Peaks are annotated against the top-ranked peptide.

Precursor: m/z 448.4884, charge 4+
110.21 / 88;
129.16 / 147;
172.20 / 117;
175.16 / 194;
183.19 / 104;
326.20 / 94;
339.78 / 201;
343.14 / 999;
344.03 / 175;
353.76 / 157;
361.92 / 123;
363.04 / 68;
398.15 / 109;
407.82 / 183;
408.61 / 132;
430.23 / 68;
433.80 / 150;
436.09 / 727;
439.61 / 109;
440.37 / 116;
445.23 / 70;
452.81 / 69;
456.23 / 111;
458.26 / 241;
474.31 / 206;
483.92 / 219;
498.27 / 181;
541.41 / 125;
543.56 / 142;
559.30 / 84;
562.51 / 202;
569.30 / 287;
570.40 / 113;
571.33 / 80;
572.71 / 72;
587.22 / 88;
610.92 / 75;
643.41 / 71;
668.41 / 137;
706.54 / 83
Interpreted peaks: 175.16 y1, 343.14 y3, 172.20 y3++, 458.26 y4, 668.41 y6, 543.56 y9++, 456.23 b4, 569.30 b5, 706.54 b6, 353.76 b6++, 433.80 b7++, 498.27 b8++, 562.51 b9++, 610.92 b10++, 483.92 b12+++, 326.20 y3-NH3, 110.21 imm(H), 570.40 b5 isotope
Match: LRDAIHC(cam)EKPIDPAR (confidence 0.99)
Mods: carbamidomethylation on C7; Theoretical neutral mass: 1789.9257 Da; Share of listed intensity explained: 53%; Bond coverage: 10 of 14; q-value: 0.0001; Protein match: Response regulator (BK022_14300, A0A1S1P890); Protein positions: 100-114; Organism: Methylorubrum extorquens

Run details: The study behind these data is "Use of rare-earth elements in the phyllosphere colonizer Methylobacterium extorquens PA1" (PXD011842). The sample was prepared from Methylorubrum extorquens PA1. Recorded for this sample: strain: PA1; material: bacterial cells; setting: in planta (Arabidopsis thaliana phyllosphere). Digested with trypsin. Which instrument and fragmentation? Orbitrap Fusion and HCD. Fragment masses are of low resolution, good to about 0.5 m/z.